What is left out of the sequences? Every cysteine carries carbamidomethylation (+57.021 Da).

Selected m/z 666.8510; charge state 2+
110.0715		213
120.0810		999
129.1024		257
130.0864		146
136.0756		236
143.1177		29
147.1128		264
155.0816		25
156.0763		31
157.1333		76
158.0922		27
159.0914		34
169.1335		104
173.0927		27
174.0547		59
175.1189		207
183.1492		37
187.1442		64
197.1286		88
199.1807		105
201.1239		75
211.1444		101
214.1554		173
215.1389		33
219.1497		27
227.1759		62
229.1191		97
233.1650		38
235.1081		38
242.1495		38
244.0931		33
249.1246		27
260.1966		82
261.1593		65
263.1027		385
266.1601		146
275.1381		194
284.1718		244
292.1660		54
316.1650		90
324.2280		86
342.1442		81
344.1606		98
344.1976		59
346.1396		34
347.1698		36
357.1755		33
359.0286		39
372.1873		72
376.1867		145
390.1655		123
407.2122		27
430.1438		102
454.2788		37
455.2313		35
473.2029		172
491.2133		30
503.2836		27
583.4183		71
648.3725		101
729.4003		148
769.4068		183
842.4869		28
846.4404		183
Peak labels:
y1 +K 147.1128
y2 +H 284.1718
y4 +AV 454.2788
y6 +FQ 729.4003
y7 +I 842.4869
b2 +(fo)-VF 275.1381
b3 +D 390.1655
b4 +T 491.2133
y1-18 129.1024
y1-17 130.0864
y2-18 266.1601
b4-18 473.2029
int(FQA) 347.1698
imm(H) 110.0715
imm(F) 120.0810
Proposed peptide: (fo)-VFDTIFQAVHK
Conf.: probable
Other possibilities: none in contention
Mods: formylation on the N-terminus | Molecular formula: C63H93N15O17 | Calculated mass: 1331.6874 Da | Explained intensity: 44% | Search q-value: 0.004 | Observed mass: 1331.687 Da | Stretches of unproven order: V1-F2, F6-Q7, A8-V9

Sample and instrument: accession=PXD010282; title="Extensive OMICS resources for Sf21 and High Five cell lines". The study covers Spodoptera frugiperda and Trichoplusia ni. Sample conditions: strain: Sf21; material: cells; extract: tryptic peptides, high pH reversed-phase prefractionated; method: MaxQuant Andromeda peak list, HCD FTMS. Protease used: trypsin. Peaks come from MaxQuant's processed lists, in which most multiply charged fragments are given as 1+.